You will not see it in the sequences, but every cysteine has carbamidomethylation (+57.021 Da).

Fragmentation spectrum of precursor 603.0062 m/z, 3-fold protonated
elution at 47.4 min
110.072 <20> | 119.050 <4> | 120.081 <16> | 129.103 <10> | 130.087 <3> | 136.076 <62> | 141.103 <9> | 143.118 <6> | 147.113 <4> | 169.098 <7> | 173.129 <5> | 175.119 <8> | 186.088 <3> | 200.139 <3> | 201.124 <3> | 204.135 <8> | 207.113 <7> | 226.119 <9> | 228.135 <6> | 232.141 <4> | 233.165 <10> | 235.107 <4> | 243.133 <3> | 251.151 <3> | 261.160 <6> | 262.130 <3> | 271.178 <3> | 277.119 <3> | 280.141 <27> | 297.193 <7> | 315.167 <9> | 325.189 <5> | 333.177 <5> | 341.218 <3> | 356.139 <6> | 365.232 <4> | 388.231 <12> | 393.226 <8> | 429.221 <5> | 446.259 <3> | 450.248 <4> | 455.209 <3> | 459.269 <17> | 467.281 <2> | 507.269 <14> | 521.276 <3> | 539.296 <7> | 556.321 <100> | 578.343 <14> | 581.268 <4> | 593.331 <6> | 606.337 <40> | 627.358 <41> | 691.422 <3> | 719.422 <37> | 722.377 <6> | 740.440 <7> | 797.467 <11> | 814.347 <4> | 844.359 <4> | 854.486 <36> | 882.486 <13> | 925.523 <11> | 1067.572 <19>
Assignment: AAHIGGVIYAGGIAPAGVGR, very high, 99%
Calculated mass: 1805.9901 Da | Share of listed intensity explained: 78% | Backbone bonds with an ion: 16 of 19 | Protein match: Alcohol dehydrogenase, iron-dependent (FUT82_01120, A0A0B7GWS6)
Peak assignments:
110.072 <20> "imm. H" | 119.050 <4> "unassigned" | 120.081 <16> "unassigned" | 129.103 <10> "unassigned" | 130.087 <3> "unassigned" | 136.076 <62> "imm. Y" | 141.103 <9> "internal-AP-28" | 143.118 <6> "unassigned" | 147.113 <4> "unassigned" | 169.098 <7> "internal-AP" | 173.129 <5> "unassigned" | 175.119 <8> "y1" | 186.088 <3> "internal-AGG" | 200.139 <3> "unassigned" | 201.124 <3> "unassigned" | 204.135 <8> "unassigned" | 207.113 <7> "internal-YA-28" | 226.119 <9> "internal-PAG" | 228.135 <6> "internal-IGG" | 232.141 <4> "y2" | 233.165 <10> "unassigned" | 235.107 <4> "internal-YA" | 243.133 <3> "unassigned" | 251.151 <3> "internal-HI" | 261.160 <6> "unassigned" | 262.130 <3> "b3-18" | 271.178 <3> "unassigned" | 277.119 <3> "unassigned" | 280.141 <27> "b3" | 297.193 <7> "unassigned" | 315.167 <9> "unassigned" | 325.189 <5> "internal-PAGV" | 333.177 <5> "unassigned" | 341.218 <3> "unassigned" | 356.139 <6> "unassigned" | 365.232 <4> "a4" | 388.231 <12> "y4" | 393.226 <8> "b4" | 429.221 <5> "unassigned" | 446.259 <3> "unassigned" | 450.248 <4> "b5" | 455.209 <3> "unassigned" | 459.269 <17> "y5" | 467.281 <2> "unassigned" | 507.269 <14> "b6" | 521.276 <3> "unassigned" | 539.296 <7> "y6-17" | 556.321 <100> "y6" | 578.343 <14> "a7" | 581.268 <4> "unassigned" | 593.331 <6> "unassigned" | 606.337 <40> "b7" | 627.358 <41> "y7" | 691.422 <3> "a8" | 719.422 <37> "b8" | 722.377 <6> "unassigned" | 740.440 <7> "y8" | 797.467 <11> "y9" | 814.347 <4> "unassigned" | 844.359 <4> "unassigned" | 854.486 <36> "y10" | 882.486 <13> "b9" | 925.523 <11> "y11" | 1067.572 <19> "b12"
Another precursor seems to contribute: MSHVSTGGGASLEFLEGK, charge 3, m/z 602.96; its peaks: 147.113 = y1; 204.135 = y2; 333.177 = y3; 356.139 = b3; 446.259 = y4; 455.209 = b4; 593.331 = y5; 722.377 = y6

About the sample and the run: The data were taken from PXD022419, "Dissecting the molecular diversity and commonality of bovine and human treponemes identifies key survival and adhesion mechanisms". The sample: material: cell pellet. The proteins were cleaved with trypsin. The instrument was Q Exactive.